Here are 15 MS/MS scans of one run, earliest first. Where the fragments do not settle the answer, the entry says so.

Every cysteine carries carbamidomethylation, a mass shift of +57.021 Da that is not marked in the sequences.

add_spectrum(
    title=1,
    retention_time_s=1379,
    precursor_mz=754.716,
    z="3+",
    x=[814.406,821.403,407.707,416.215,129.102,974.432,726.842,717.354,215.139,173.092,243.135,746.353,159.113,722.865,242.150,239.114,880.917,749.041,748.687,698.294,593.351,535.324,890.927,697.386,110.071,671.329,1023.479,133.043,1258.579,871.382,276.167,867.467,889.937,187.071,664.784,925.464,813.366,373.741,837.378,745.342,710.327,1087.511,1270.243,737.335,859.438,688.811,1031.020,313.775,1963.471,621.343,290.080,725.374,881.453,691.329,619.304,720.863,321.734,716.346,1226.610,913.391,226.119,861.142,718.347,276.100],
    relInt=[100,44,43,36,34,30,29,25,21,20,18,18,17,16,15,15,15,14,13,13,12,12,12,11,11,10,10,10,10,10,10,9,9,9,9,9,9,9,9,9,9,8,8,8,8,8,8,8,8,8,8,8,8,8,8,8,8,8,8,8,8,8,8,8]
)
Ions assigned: 276.167 = y2, 717.354 = y6, 814.406 = y7, 407.707 = y7++, 974.432 = y8, 1087.511 = y9, 1258.579 = y11, 821.403 = y15++, 889.937 = y16++, 243.135 = b2, 621.343 = b5, 720.863 = y13-NH3++, 880.917 = y16-H2O++, 859.438 = b8-NH3, 716.346 = b13-NH3++, 215.139 = a2, 749.041 = parent-NH3+++, 242.150 = int. IQ, 110.071 = immonium H, 133.043 = immonium C(cam)
Likeliest peptide: EIIQHPSAKGNLCPPTNETR, strong

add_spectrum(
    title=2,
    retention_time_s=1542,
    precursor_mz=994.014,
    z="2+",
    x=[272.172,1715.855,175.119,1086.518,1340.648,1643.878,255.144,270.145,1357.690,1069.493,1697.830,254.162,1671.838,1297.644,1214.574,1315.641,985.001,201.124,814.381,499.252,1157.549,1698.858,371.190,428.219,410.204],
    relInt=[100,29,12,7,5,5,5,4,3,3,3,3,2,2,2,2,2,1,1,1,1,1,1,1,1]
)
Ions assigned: 175.119 = y1, 272.172 = y2, 1357.690 = y13, 201.124 = b2, 1715.855 = b18, 254.162 = y2-H2O, 255.144 = y2-NH3, 814.381 = y7-NH3, 1340.648 = y13-NH3, 270.145 = b3-H2O, 985.001 = parent-H2O++
Likeliest peptide: LSSLTGAPGTTAVSSNRDPR, weak

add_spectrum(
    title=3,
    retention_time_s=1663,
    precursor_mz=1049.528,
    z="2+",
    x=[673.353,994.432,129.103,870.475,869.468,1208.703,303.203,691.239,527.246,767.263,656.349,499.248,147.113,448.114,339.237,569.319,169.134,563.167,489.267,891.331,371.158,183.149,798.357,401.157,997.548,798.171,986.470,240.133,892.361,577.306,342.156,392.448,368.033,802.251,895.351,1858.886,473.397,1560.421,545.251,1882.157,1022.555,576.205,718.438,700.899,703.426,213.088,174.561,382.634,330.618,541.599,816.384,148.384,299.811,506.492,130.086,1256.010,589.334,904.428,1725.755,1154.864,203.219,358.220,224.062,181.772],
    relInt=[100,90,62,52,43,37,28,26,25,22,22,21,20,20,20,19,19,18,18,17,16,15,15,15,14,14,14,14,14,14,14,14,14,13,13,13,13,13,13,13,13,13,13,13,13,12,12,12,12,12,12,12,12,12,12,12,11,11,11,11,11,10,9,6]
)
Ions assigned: 147.113 = y1, 303.203 = y3, 489.267 = y5, 673.353 = y7, 869.468 = y9, 997.548 = y10, 576.205 = b5, 691.239 = b6, 129.103 = y1-H2O, 130.086 = y1-NH3, 339.237 = int. PIK, 371.158 = int. PSGE, 448.114 = int. DCGD, 527.246 = int. PSGEGV
Likeliest peptide: KDCGDDLSPIKPVPSGEGVK, strong

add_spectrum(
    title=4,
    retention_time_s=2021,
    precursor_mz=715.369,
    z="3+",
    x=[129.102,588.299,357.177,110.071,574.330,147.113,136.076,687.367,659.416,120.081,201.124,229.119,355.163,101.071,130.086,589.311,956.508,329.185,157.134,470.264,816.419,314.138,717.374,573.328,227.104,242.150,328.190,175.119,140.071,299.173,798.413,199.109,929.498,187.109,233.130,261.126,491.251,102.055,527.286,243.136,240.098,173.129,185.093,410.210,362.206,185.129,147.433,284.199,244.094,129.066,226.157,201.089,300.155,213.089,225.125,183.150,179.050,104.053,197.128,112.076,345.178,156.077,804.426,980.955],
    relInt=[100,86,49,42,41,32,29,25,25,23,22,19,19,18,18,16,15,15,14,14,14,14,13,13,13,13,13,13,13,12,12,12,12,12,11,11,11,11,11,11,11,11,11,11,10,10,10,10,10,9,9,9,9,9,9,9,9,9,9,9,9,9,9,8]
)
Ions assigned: 147.113 = y1, 362.206 = y3, 491.251 = y4, 588.299 = y5, 687.367 = y6, 816.419 = y7, 929.498 = y8, 956.508 = b9, 129.102 = y1-H2O, 130.086 = y1-NH3, 345.178 = y3-NH3, 798.413 = y7-H2O, 355.163 = int. PEQ, 470.264 = int. QIEV, 101.071 = immonium Q, 102.055 = immonium E, 104.053 = immonium M
Likeliest peptide: VKLAAENTEMQIEVPEQSK, strong

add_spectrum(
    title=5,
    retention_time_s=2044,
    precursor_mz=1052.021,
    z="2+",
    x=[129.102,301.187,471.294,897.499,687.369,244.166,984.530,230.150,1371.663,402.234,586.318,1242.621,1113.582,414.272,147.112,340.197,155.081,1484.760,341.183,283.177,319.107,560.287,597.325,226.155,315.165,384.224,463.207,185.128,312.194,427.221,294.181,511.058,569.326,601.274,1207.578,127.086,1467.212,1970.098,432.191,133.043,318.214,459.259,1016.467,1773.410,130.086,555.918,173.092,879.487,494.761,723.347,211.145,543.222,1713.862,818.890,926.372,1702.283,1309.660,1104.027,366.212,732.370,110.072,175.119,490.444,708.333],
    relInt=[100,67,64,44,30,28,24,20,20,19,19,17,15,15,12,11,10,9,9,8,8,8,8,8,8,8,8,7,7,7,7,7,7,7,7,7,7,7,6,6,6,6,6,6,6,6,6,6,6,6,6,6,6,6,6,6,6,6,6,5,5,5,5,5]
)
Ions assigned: 147.112 = y1, 244.166 = y2, 414.272 = y4, 471.294 = y5, 586.318 = y6, 687.369 = y7, 897.499 = y9, 984.530 = y10, 1113.582 = y11, 1242.621 = y12, 1371.663 = y13, 1484.760 = y14, 173.092 = b2, 301.187 = b3, 402.234 = b4, 459.259 = b5, 732.370 = b7, 129.102 = y1-H2O, 130.086 = y1-NH3, 226.155 = y2-H2O, 879.487 = y9-H2O, 155.081 = b2-H2O, 283.177 = b3-H2O, 384.224 = b4-H2O, 601.274 = b6-H2O, 211.145 = int. PL, 230.150 = int. TK, 294.181 = int. PLT-H2O, 312.194 = int. PLT, 319.107 = int. TGC, 427.221 = int. ESPL, 432.191 = int. TGCL, 597.325 = int. PLTDGL, 133.043 = immonium C(cam)
Likeliest peptide: ATKTGCLEEESPLTDGLGPK, very strong

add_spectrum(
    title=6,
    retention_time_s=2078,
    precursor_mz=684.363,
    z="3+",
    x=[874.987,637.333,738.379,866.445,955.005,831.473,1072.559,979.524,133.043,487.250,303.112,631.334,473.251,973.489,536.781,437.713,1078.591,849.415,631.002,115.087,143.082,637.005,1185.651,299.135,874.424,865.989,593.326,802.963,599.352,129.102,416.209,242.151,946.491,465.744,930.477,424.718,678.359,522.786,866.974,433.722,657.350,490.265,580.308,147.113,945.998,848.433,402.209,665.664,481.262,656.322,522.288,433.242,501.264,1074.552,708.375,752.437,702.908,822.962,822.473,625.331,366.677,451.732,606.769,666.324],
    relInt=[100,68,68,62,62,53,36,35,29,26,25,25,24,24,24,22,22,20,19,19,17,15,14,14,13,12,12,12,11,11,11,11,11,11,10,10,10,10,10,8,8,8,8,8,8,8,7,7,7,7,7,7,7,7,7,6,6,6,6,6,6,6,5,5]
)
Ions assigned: 147.113 = y1, 433.242 = y4, 580.308 = y5, 637.333 = y6, 738.379 = y7, 866.445 = y8, 433.722 = y8++, 979.524 = y9, 490.265 = y9++, 1078.591 = y10, 702.908 = y13++, 752.437 = y14++, 802.963 = y15++, 831.473 = y16++, 874.987 = y17++, 955.005 = y18++, 637.005 = y18+++, 143.082 = b2, 303.112 = b3, 874.424 = b9, 437.713 = b9++, 973.489 = b10, 487.250 = b10++, 1072.559 = b11, 536.781 = b11++, 1185.651 = b12, 593.326 = b12++, 657.350 = b13++, 129.102 = y1-H2O, 416.209 = y4-NH3, 848.433 = y8-H2O, 849.415 = y8-NH3, 424.718 = y8-H2O++, 481.262 = y9-H2O++, 822.473 = y16-H2O++, 822.962 = y16-NH3++, 865.989 = y17-H2O++, 945.998 = y18-H2O++, 946.491 = y18-NH3++, 115.087 = a2, 678.359 = parent-H2O+++, 242.151 = int. LQ, 133.043 = immonium C(cam)
Likeliest peptide: AACSGTVRAVVLQTGFNTAK, very strong

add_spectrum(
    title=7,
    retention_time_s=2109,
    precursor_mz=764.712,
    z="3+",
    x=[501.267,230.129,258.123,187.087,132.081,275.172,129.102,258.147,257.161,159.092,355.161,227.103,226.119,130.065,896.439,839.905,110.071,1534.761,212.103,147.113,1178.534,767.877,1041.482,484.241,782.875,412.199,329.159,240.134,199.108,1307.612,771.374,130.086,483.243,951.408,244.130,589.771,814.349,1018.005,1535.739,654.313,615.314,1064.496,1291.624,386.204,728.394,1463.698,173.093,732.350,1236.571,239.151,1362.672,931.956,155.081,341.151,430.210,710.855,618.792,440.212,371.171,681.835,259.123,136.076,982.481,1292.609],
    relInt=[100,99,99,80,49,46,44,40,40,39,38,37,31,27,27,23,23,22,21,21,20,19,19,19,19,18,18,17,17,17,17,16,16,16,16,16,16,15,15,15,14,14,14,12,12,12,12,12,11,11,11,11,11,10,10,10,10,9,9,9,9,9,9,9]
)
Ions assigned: 147.113 = y1, 275.172 = y2, 501.267 = y4, 615.314 = y5, 728.394 = y6, 771.374 = y13++, 839.905 = y14++, 931.956 = y16++, 982.481 = y17++, 1018.005 = y18++, 258.123 = b2, 329.159 = b3, 430.210 = b4, 782.875 = b14++, 896.439 = b16++, 129.102 = y1-H2O, 130.086 = y1-NH3, 257.161 = y2-H2O, 258.147 = y2-NH3, 386.204 = y3-H2O, 484.241 = y4-NH3, 412.199 = b4-H2O, 483.243 = b5-H2O, 1064.496 = b19-H2O++, 230.129 = a2, 155.081 = int. AT-H2O, 173.093 = int. AT, 199.108 = int. PE-CO, 212.103 = int. NP, 226.119 = int. ATA-H2O, 227.103 = int. PE, 244.130 = int. ATA, 355.161 = int. PEQ, 440.212 = int. PDLN, 110.071 = immonium H, 159.092 = immonium W
Likeliest peptide: AWATALHGLRDCPDLNPEQK, very strong

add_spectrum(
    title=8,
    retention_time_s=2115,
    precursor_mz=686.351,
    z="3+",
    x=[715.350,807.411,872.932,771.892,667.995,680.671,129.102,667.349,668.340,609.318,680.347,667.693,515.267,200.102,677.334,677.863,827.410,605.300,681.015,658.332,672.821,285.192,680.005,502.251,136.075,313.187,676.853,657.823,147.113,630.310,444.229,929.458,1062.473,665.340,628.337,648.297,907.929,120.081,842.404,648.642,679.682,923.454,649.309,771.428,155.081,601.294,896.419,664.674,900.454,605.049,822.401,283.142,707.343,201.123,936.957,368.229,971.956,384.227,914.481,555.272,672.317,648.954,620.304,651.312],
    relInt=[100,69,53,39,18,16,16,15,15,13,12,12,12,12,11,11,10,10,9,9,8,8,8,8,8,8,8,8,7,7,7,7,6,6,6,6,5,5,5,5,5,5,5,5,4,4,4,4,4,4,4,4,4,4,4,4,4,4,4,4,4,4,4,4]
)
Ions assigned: 715.350 = y13++, 771.892 = y14++, 807.411 = y15++, 872.932 = y16++, 200.102 = b3, 313.187 = b4, 444.229 = b5, 515.267 = b6, 601.294 = y11-NH3++, 657.823 = y12-H2O++, 285.192 = a4, 680.347 = parent-H2O+++, 680.671 = parent-NH3+++
Likeliest peptide: AGALMALPNSPQSSGTGRWR, strong

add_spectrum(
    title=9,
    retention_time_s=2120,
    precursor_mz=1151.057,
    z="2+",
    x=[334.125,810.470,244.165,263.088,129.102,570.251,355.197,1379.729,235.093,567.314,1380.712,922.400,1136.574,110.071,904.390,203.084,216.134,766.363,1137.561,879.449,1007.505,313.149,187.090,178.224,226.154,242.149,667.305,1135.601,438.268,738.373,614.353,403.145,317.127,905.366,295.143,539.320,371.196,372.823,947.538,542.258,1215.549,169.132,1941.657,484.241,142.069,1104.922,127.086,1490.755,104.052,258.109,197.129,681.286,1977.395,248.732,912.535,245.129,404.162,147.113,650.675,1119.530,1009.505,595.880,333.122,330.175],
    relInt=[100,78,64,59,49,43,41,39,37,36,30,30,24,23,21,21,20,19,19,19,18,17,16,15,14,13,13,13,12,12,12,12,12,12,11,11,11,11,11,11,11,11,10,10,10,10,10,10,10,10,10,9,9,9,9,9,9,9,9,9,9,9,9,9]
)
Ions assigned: 147.113 = y1, 244.165 = y2, 614.353 = y5, 810.470 = y7, 947.538 = y8, 1135.601 = y10, 1379.729 = y12, 263.088 = b2, 334.125 = b3, 922.400 = b8, 129.102 = y1-H2O, 226.154 = y2-H2O, 355.197 = y3-H2O, 484.241 = y4-NH3, 1490.755 = y13-NH3, 904.390 = b8-H2O, 905.366 = b8-NH3, 235.093 = a2, 169.132 = int. PV-CO, 197.129 = int. PV, 203.084 = int. MA, 216.134 = int. SK, 242.149 = int. LQ, 245.129 = int. PF, 258.109 = int. QE, 317.127 = int. AMN, 333.122 = int. MNS, 371.196 = int. LQE, 404.162 = int. AMNS, 567.314 = int. PVLQE, 570.251 = int. PFGMH, 667.305 = int. PFGMHP, 104.052 = immonium M, 110.071 = immonium H
Likeliest peptide: MMAMNSKQPFGMHPVLQEPK, strong

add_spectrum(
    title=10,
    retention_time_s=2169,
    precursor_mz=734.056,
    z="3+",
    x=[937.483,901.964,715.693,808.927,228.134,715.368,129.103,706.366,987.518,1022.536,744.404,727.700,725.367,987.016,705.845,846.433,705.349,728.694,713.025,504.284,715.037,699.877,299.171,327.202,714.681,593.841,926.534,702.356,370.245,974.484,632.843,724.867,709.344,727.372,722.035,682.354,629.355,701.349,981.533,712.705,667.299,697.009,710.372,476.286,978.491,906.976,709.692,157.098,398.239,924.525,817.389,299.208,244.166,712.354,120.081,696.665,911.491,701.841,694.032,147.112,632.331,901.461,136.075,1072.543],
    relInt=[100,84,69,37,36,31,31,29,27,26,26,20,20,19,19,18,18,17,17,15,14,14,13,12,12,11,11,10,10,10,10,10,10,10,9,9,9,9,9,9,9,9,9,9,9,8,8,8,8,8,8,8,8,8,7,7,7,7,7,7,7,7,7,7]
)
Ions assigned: 593.841 = y10++, 629.355 = y11++, 744.404 = y13++, 808.927 = y14++, 901.964 = y15++, 937.483 = y16++, 987.016 = y17++, 1022.536 = y18++, 157.098 = b2, 228.134 = b3, 327.202 = b4, 398.239 = b5, 129.103 = a2, 299.208 = a4, 370.245 = a5, 120.081 = immonium F, 987.518 = y17++ iso1
Likeliest peptide: GVAVAWETEAGFEPVTRKPR, strong

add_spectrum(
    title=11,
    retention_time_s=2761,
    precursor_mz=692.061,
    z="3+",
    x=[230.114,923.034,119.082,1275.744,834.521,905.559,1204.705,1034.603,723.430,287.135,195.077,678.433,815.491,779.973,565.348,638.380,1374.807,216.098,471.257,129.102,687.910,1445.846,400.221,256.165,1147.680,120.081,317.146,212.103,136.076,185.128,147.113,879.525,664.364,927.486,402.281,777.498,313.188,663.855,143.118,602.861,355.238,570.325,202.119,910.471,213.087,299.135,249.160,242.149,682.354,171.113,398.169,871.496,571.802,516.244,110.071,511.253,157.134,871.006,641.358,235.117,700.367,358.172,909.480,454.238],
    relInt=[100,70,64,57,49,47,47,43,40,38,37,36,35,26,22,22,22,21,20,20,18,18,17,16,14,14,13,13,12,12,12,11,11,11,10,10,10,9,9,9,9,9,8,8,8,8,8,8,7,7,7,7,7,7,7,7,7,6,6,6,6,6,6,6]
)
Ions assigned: 147.113 = y1, 402.281 = y3, 565.348 = y4, 678.433 = y5, 777.498 = y6, 834.521 = y7, 905.559 = y8, 1034.603 = y9, 1147.680 = y10, 1204.705 = y11, 602.861 = y11++, 1275.744 = y12, 638.380 = y12++, 1374.807 = y13, 687.910 = y13++, 1445.846 = y14, 723.430 = y14++, 779.973 = y15++, 815.491 = y16++, 879.525 = y17++, 923.034 = y18++, 230.114 = b2, 317.146 = b3, 516.244 = b5, 700.367 = b7, 927.486 = b10, 129.102 = y1-H2O, 871.006 = y17-NH3++, 212.103 = b2-H2O, 213.087 = b2-NH3, 299.135 = b3-H2O, 682.354 = b7-H2O, 909.480 = b10-H2O, 910.471 = b10-NH3, 202.119 = a2, 143.118 = int. AV-CO, 157.134 = int. AL-CO, 171.113 = int. AV, 185.128 = int. AL, 216.098 = int. QS, 242.149 = int. AVA, 256.165 = int. ALA, 287.135 = int. SQA, 313.188 = int. QAL, 355.238 = int. ALAV, 400.221 = int. SQAL, 136.076 = immonium Y
Likeliest peptide: TQSQALAVAGLEAGVLYRVK, very strong

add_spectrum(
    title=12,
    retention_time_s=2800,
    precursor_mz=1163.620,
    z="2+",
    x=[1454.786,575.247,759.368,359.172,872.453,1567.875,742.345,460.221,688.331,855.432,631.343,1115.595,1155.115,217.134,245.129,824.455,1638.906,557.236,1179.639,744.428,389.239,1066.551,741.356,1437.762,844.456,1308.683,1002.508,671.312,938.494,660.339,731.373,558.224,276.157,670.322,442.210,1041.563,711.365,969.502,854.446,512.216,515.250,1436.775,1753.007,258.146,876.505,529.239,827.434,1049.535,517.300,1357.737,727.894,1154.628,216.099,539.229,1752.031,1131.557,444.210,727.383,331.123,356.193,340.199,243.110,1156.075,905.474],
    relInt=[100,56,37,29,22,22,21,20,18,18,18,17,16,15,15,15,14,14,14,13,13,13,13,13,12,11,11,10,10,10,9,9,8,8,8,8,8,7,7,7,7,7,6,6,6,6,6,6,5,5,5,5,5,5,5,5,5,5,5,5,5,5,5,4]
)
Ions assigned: 276.157 = y2, 389.239 = y3, 517.300 = y4, 631.343 = y5, 744.428 = y6, 1002.508 = y8, 1115.595 = y9, 1357.737 = y11, 1454.786 = y12, 727.894 = y12++, 1567.875 = y13, 1638.906 = y14, 876.505 = y15++, 1041.563 = y18++, 245.129 = b2, 359.172 = b3, 460.221 = b4, 575.247 = b5, 688.331 = b6, 759.368 = b7, 872.453 = b8, 969.502 = b9, 727.383 = b13++, 905.474 = b16++, 258.146 = y2-H2O, 1436.775 = y12-H2O, 1437.762 = y12-NH3, 442.210 = b4-H2O, 557.236 = b5-H2O, 558.224 = b5-NH3, 670.322 = b6-H2O, 671.312 = b6-NH3, 741.356 = b7-H2O, 742.345 = b7-NH3, 854.446 = b8-H2O, 855.432 = b8-NH3, 217.134 = a2, 660.339 = a6, 731.373 = a7, 844.456 = a8, 1154.628 = parent-H2O++, 1155.115 = parent-NH3++, 216.099 = int. NT, 243.110 = int. NQ, 331.123 = int. NTD, 340.199 = int. PNK, 356.193 = int. LNQ, 444.210 = int. NTDL, 711.365 = int. PNKLEE
Likeliest peptide: PFNTDLALPNKLEELNQLEK, very strong

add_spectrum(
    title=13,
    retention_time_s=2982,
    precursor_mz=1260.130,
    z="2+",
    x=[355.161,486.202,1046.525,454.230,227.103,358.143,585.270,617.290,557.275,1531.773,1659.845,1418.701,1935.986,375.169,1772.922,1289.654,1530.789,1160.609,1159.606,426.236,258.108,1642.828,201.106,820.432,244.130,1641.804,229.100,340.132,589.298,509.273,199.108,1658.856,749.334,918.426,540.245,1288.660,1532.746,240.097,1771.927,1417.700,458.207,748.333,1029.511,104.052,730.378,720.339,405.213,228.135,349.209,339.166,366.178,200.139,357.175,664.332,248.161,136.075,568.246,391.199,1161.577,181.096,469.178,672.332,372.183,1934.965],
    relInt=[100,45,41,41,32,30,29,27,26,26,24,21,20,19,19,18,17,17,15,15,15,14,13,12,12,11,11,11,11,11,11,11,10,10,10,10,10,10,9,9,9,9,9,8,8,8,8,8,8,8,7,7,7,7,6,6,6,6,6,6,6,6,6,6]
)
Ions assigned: 248.161 = y2, 349.209 = y3, 664.332 = y5, 820.432 = y6, 1046.525 = y8, 1159.606 = y9, 1288.660 = y10, 1417.700 = y11, 1530.789 = y12, 1658.856 = y13, 1771.927 = y14, 1934.965 = y15, 229.100 = b2, 358.143 = b3, 486.202 = b4, 585.270 = b5, 748.333 = b6, 1029.511 = y8-NH3, 1641.804 = y13-NH3, 340.132 = b3-H2O, 469.178 = b4-NH3, 568.246 = b5-NH3, 201.106 = a2, 458.207 = a4, 557.275 = a5, 720.339 = a6, 339.166 = int. EQV-H2O, 355.161 = int. PEQ, 357.175 = int. EQV, 391.199 = int. QVY, 405.213 = int. YIQ, 454.230 = int. PEQV, 617.290 = int. PEQVY, 730.378 = int. PEQVYI, 104.052 = immonium M, 136.075 = immonium Y, 1160.609 = y9 iso1, 1772.922 = y14 iso1
Likeliest peptide: MPEQVYIQLEELPERWETTK, very strong

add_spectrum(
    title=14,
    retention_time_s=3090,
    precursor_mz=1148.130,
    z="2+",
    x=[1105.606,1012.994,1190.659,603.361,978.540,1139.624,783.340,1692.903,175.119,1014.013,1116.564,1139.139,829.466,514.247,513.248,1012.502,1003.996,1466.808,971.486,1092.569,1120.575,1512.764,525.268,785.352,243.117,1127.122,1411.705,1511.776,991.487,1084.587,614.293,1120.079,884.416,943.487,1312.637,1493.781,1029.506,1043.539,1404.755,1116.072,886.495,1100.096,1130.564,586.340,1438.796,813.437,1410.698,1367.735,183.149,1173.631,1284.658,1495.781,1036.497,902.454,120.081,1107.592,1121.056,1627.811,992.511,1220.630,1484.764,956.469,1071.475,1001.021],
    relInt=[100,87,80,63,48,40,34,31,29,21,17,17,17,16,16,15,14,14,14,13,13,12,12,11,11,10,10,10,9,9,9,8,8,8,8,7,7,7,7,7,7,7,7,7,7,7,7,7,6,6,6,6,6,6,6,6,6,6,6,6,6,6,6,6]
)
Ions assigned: 175.119 = y1, 603.361 = y5, 829.466 = y7, 992.511 = y8, 1105.606 = y9, 1220.630 = y10, 1404.755 = y12, 978.540 = y17++, 525.268 = b5, 1190.659 = b11, 1466.808 = b13, 1692.903 = b15, 586.340 = y5-NH3, 1173.631 = b11-NH3, 183.149 = a2, 1139.139 = parent-H2O++, 1139.624 = parent-NH3++, 120.081 = immonium F
Likeliest peptide: PLEGQPLRALDLYPEPAFLR, strong

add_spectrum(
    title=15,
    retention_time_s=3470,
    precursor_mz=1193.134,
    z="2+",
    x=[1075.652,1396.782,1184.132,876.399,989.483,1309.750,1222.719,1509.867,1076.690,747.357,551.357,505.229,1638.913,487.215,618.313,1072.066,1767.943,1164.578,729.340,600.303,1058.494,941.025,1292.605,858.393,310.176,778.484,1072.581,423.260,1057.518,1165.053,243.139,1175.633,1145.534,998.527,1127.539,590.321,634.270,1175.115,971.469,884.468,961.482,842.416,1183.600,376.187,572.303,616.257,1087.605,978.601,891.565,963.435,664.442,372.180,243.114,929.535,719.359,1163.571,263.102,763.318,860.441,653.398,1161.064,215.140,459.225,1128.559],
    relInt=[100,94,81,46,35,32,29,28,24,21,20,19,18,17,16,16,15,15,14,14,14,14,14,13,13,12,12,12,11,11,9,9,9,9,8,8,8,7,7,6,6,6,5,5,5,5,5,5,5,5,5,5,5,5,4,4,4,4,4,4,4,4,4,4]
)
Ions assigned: 310.176 = y2, 423.260 = y3, 551.357 = y4, 664.442 = y5, 778.484 = y6, 891.565 = y7, 978.601 = y8, 1075.652 = y9, 1222.719 = y10, 1309.750 = y11, 1396.782 = y12, 1509.867 = y13, 1638.913 = y14, 1767.943 = y15, 941.025 = y16++, 998.527 = y17++, 1072.066 = y18++, 505.229 = b4, 618.313 = b5, 747.357 = b6, 876.399 = b7, 989.483 = b8, 487.215 = b4-H2O, 600.303 = b5-H2O, 729.340 = b6-H2O, 858.393 = b7-H2O, 971.469 = b8-H2O, 1058.494 = b9-H2O, 1145.534 = b10-H2O, 1292.605 = b11-H2O, 215.140 = a2, 590.321 = a5, 719.359 = a6, 961.482 = a8, 1184.132 = parent-H2O++, 263.102 = int. FD, 376.187 = int. LFD, 653.398 = int. PSLNIK
Likeliest peptide: ELFDLEEISSFPSLNIKLYK, very strong

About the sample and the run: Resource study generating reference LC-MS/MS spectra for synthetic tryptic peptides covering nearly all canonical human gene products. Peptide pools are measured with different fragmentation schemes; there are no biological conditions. The sample: run type: standard. The fragmentation method was HCD. Source: synthetic peptides.